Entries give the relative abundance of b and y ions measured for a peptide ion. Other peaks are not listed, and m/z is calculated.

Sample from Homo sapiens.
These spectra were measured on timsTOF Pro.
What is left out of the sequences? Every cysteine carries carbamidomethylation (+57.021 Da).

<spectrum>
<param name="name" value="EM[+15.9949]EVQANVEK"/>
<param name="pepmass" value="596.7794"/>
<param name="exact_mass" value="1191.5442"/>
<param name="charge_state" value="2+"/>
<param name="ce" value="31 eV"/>
<mz_values>276.155 277.085 375.224 489.267 560.304 633.255 688.362 787.431 818.335 916.473 917.403</mz_values>
<intensity_values>100 40 47 61 50 69 98 44 65 47 37</intensity_values>
<label>"y2" "b2" "y3" "y4" "y5" "b5" "y6" "y7" "b7" "y8" "b8"</label>
</spectrum>

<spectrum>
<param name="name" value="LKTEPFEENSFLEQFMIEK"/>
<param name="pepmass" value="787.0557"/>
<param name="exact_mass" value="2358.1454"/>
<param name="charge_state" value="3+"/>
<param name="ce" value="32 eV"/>
<mz_values>242.186 276.155 389.239 423.224 462.728 472.277 519.270 520.280 588.283 592.805 661.817 667.348 716.398 718.359 757.863 782.880 795.407 845.440 895.919 920.444 924.450 944.445 974.483 985.964 1008.967 1037.534 1059.490 1088.526 1107.027 1175.558 1184.602 1271.634 1322.626 1435.710 1564.753</mz_values>
<intensity_values>100 36 63 46 68 61 59 48 62 55 54 49 58 55 79 66 50 25 59 65 83 54 41 21 33 57 21 38 42 9 56 30 9 18 23</intensity_values>
<label>"b2" "y2" "y3" "b7 2+" "y7 2+" "b4" "y8 2+" "y4" "b10 2+" "y9 2+" "b11 2+" "y5" "b6" "b12 2+" "y12 2+" "b13 2+" "y6" "b7" "y14 2+" "b15 2+" "y7" "y15 2+" "b8" "b16 2+" "y16 2+" "y8" "y17 2+" "b9" "b18 2+" "b10" "y9" "y10" "b11" "b12" "b13"</label>
</spectrum>

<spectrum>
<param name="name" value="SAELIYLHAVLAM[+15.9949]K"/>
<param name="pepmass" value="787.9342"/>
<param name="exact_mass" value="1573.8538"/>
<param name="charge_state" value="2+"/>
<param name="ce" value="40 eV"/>
<mz_values>288.119 294.148 365.185 401.203 478.269 514.287 648.375 785.434 898.518 927.493 998.531 1061.581 1097.599 1174.665 1428.755</mz_values>
<intensity_values>89 62 74 72 75 15 15 69 77 65 63 85 100 71 15</intensity_values>
<label>"b3" "y2" "y3" "b4" "y4" "b5" "y6" "y7" "y8" "b8" "b9" "y9" "b10" "y10" "b13"</label>
</spectrum>

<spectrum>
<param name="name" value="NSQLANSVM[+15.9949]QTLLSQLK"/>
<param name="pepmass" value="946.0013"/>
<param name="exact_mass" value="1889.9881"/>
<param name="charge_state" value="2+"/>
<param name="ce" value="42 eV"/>
<mz_values>260.197 330.141 388.255 443.225 475.287 514.262 588.372 628.305 701.456 715.337 802.503 814.405 930.562 961.441 1077.597 1176.666 1263.698 1377.741 1416.715 1448.778 1561.862</mz_values>
<intensity_values>28 58 17 100 38 17 26 23 47 4 21 15 17 7 21 18 15 17 4 7 12</intensity_values>
<label>"y2" "b3" "y3" "b4" "y4" "b5" "y5" "b6" "y6" "b7" "y7" "b8" "y8" "b9" "y9" "y10" "y11" "y12" "b13" "y13" "y14"</label>
</spectrum>

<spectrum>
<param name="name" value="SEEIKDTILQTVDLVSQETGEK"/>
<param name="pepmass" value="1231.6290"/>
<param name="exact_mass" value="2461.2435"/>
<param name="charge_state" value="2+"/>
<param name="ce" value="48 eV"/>
<mz_values>346.124 434.225 459.209 691.326 702.330 778.358 803.378 877.426 916.462 1029.546 1105.537 1305.653 1433.712 1472.748 1684.900</mz_values>
<intensity_values>70 63 85 76 77 38 39 75 35 100 34 69 51 21 18</intensity_values>
<label>"b3" "y4" "b4" "y6" "b6" "y7" "b7" "y8" "b8" "b9" "y10" "y12" "y13" "b13" "b15"</label>
</spectrum>

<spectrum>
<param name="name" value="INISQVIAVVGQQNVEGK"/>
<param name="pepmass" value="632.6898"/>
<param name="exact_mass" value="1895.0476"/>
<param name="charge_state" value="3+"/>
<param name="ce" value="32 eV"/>
<mz_values>333.177 341.218 428.250 432.245 546.288 556.309 655.377 674.347 768.461 802.405 839.499 859.427 938.567 958.495 1057.564 1128.601 1241.685</mz_values>
<intensity_values>52 42 66 100 95 74 80 72 59 32 43 28 60 37 58 10 46</intensity_values>
<label>"y3" "b3" "b4" "y4" "y5" "b5" "b6" "y6" "b7" "y7" "b8" "y8" "b9" "y9" "y10" "y11" "y12"</label>
</spectrum>

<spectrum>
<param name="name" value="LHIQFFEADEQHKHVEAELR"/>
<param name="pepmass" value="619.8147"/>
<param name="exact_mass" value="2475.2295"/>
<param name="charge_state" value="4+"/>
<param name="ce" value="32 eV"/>
<mz_values>251.150 288.203 364.234 393.719 427.230 488.283 491.277 492.293 493.758 559.807 617.325 623.836 639.361 688.357 716.394 745.871 781.390 786.430 812.399 845.911 853.453 915.472 919.445 981.548 986.509 992.979 1057.009 1118.607</mz_values>
<intensity_values>39 44 100 60 41 33 54 53 37 40 42 48 87 50 42 43 35 27 33 46 48 16 40 27 15 22 24 28</intensity_values>
<label>"b2" "y2" "b3" "b6 2+" "y7 2+" "y4" "y8 2+" "b4" "b8 2+" "y9 2+" "y5" "y10 2+" "b5" "y11 2+" "y6" "y12 2+" "y13 2+" "b6" "b13 2+" "y14 2+" "y7" "b7" "y15 2+" "y8" "b8" "y16 2+" "y17 2+" "y9"</label>
</spectrum>